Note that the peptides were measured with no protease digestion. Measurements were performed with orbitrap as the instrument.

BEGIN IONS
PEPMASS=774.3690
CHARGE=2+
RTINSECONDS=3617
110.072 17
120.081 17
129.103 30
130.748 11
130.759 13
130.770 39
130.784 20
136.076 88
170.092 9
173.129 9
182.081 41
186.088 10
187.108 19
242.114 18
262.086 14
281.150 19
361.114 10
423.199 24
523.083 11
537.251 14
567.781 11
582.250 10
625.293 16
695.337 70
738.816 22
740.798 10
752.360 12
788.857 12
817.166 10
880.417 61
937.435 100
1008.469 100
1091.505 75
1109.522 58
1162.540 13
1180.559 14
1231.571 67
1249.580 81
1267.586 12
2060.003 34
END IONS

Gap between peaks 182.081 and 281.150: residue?
A residue mass of 99.068, that of valine (V), matches the observed gap of 99.069.

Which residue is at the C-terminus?
Tyrosine (Y).

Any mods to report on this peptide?
The answer is no.

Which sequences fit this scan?
HTDDLLGQGATASVY (high, 99%)

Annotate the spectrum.
  182.081 y1
  281.150 y2
  582.250 b5
  695.337 b6
  752.360 b7
  880.417 b8
  937.435 b9
  1008.469 b10
  1109.522 b11
  1180.559 b12
  1267.586 b13
  1091.505 b11-H2O
  1162.540 b12-H2O
  1249.580 b13-H2O
  625.293 b13-H2O++
  186.088 int. GQ
  187.108 int. SV
  110.072 imm H
  136.076 imm Y

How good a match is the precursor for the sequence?
Error in ppm: -1.9 (calculated m/z 774.3705).

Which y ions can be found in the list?
y1 and y2.